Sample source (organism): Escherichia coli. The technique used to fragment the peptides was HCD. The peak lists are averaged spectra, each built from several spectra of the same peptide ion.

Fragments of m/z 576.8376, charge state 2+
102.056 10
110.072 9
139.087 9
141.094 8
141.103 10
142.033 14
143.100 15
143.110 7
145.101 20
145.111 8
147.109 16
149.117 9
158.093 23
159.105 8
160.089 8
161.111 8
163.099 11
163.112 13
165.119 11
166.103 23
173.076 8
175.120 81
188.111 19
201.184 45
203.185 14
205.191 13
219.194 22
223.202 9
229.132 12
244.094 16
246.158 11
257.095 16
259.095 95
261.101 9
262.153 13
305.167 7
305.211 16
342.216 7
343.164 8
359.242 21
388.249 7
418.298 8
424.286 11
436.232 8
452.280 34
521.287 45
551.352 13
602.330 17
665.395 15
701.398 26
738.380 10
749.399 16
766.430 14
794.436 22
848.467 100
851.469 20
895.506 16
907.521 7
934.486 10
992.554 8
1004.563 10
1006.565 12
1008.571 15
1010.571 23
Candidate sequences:
* (itraq8)-FVNELAR (near certain, 99%)
Modifications: an iTRAQ 8-plex tag on the N-terminus
Elemental formula: C45[13C]7H85N14[15N]O14
Explained intensity: 29%
Bond coverage: 6 of 6
Species: Escherichia coli
Residues whose order the peaks leave open: none
Ion assignments: 175.120 is y1, 452.280 is b1, 701.398 is y6, 158.093 is y1-NH3, 794.436 is b4, 359.242 is y3, 602.330 is y5, 305.211 is whole tag, 665.395 is b3, 551.352 is b2, 229.132 is y2-NH3, 424.286 is a1, 246.158 is y2, 102.056 is imm(E), 343.164 is VNE internal, 342.216 is y3-NH3, 907.521 is b5